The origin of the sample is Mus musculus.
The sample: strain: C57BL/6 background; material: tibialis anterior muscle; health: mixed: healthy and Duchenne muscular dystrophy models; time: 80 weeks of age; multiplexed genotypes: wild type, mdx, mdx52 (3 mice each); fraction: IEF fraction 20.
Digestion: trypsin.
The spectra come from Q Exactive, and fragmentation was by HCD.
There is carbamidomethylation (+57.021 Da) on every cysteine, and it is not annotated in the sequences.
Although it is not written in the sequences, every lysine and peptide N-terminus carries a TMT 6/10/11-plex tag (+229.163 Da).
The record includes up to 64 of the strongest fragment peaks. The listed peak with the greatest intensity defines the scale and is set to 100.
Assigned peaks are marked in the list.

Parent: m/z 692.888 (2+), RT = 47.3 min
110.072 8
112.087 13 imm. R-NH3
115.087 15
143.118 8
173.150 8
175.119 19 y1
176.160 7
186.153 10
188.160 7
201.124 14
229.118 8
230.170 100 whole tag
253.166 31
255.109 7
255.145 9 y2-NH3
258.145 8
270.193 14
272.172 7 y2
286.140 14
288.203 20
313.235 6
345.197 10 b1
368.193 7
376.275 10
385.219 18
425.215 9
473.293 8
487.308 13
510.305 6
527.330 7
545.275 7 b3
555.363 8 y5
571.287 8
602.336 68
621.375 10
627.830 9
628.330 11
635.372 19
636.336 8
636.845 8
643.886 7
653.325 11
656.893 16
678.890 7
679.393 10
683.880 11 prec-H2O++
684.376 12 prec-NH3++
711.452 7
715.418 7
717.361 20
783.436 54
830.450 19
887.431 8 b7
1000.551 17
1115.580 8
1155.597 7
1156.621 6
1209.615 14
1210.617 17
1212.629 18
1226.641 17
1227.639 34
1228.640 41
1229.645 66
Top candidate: DAEGVEGLIPR
Est. probability: 0.90
Lower-ranked matches: none
Intensity explained: 20%; Protein's organism: Mus musculus; Neutral mass: 1383.761 Da